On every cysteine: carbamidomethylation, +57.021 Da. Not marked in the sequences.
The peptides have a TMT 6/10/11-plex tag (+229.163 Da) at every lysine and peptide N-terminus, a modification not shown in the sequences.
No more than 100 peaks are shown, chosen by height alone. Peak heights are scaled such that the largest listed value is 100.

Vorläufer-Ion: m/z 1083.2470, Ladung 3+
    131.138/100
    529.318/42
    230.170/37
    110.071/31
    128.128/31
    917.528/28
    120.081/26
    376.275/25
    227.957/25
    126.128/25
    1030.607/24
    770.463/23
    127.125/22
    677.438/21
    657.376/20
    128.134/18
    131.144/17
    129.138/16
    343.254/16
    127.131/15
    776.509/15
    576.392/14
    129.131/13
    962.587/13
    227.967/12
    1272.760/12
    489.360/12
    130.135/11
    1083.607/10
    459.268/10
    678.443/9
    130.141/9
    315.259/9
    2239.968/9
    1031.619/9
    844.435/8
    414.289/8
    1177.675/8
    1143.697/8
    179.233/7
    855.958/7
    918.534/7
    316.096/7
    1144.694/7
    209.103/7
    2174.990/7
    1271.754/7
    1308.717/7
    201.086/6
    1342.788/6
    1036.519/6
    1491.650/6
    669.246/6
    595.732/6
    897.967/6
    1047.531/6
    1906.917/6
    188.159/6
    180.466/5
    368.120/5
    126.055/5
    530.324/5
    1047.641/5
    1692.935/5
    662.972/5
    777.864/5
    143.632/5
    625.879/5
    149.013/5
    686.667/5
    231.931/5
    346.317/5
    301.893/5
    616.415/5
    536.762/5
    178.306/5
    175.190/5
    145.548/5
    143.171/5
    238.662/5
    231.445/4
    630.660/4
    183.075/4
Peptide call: LAN(deam)GALFLLQAHDDTEMSQWVTSLK
Match confidence: 90%
Mods: deamidation on N3
Explained intensity: 72%
Cleavages seen: 18 of 24
Order taken from the database: G4-A5, H12-E16, S18-Q19
Labelled peaks: H immonium 110.071, F immonium 120.081, reporter 126.128, reporter 127.125, reporter 127.131, reporter 128.128, reporter 128.134, reporter 129.131, reporter 129.138, reporter 130.135, reporter 130.141, reporter 131.138, reporter 131.144, int(AH) 209.103, intact tag 230.170, a(1) 315.259, b(1) 343.254, int(HDD) 368.120, y(1) 376.275, b(2) 414.289, y(2) 489.360, b(3) 529.318, b(3) M+1 530.324, y(3) 576.392, b(5) 657.376, y(4) 677.438, y(4) M+1 678.443, b(6) 770.463, y(5) 776.509, b(7) 917.528, b(7) M+1 918.534, y(6) 962.587, b(8) 1030.607, b(8) M+1 1031.619, b(9) 1143.697, b(9) M+1 1144.694, y(8) 1177.675, b(10) 1271.754, y(9) 1308.717, b(11) 1342.788

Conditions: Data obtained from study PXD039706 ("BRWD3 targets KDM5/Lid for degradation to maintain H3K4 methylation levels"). The sample is from Drosophila melanogaster. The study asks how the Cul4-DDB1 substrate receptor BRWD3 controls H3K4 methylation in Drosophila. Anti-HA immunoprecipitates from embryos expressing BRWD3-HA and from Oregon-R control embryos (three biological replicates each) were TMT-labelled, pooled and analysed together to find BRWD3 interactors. Conditions of this sample: material: embryos; time: 18-24 h after egg laying; extract: anti-HA immunoprecipitation; mixed conditions: BRWD3-HA IP and Oregon-R control IP, 3 replicates each. Peptides were generated by digestion with trypsin. Instrument: Orbitrap Fusion, HCD.